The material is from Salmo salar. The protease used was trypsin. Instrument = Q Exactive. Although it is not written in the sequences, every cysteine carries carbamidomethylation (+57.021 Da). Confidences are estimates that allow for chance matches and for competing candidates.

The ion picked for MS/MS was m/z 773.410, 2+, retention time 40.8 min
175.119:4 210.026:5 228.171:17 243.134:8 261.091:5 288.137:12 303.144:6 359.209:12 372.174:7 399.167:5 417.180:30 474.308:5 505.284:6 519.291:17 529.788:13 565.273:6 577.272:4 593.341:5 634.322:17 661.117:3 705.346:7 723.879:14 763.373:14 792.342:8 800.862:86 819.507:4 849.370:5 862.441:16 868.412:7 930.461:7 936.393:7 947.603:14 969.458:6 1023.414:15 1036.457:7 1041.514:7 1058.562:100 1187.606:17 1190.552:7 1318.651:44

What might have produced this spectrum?
VKMEPVVEEMRAK [0.99]

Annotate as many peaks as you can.
505.28 y4 | 634.32 y5 | 763.37 y6 | 862.44 y7 | 1058.56 y9 | 529.79 y9^2+ | 1187.61 y10 | 1318.65 y11 | 723.88 y12^2+ | 228.17 b2 | 359.21 b3 | 1041.51 b9 | 261.09 internal ME

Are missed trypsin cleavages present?
Missed sites: 2, after K2 and R11.

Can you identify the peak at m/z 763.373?
Ion y6 is the peak at m/z 763.373: the last 6 residues (EEMRAK), charge 1+.